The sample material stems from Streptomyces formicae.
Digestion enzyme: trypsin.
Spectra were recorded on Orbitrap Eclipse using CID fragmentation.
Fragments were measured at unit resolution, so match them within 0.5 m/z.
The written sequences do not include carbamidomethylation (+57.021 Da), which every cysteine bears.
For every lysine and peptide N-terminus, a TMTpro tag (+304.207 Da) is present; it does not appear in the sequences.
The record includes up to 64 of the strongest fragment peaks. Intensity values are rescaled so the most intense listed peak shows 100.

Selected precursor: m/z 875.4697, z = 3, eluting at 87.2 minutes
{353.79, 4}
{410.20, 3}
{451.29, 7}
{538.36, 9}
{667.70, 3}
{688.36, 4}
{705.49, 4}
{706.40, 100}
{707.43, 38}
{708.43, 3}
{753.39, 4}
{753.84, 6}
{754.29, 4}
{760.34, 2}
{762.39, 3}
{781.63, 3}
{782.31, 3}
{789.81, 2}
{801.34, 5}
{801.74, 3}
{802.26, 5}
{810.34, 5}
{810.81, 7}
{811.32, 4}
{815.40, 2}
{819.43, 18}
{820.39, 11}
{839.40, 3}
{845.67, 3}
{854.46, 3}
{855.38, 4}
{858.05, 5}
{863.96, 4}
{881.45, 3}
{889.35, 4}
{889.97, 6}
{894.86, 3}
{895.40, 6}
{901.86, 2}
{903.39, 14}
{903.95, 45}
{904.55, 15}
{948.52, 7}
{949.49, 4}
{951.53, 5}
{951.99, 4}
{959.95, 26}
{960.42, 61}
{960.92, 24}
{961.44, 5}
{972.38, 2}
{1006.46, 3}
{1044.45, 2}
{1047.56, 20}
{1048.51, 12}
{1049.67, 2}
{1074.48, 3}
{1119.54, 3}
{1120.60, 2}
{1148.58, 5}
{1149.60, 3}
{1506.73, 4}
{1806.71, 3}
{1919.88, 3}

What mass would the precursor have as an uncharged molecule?
With 1.00728 as the proton mass, (m/z − 1.00728) × 3 = 2623.387 Da.

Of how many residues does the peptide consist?
Peptide length = 20 residues.

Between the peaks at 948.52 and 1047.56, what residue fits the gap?
The step is 99.04; valine (V) has residue mass 99.07 and matches it.

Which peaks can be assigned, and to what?
y1 +K 451.29
y2 +S 538.36
y4 +PA 706.40
y4(2+) 353.79
y5 +L 819.43
y5(2+) 410.20
y8 +GGW 1119.54
y13(2+) 839.40
b7 948.52
b8 +V 1047.56
b9 +T 1148.58
b12(2+) +DNQ 753.39
b14(2+) +GG 810.34
b15(2+) +W 903.39
b16(2+) +L 960.42
y18-H2O(2+) 1074.48
y4 M+1 707.43
y5 M+1 820.39
b7 M+1 949.49
b8 M+1 1048.51
b9 M+1 1149.60

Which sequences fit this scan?
GPGGDLFVTDNQGGWLPASK 99%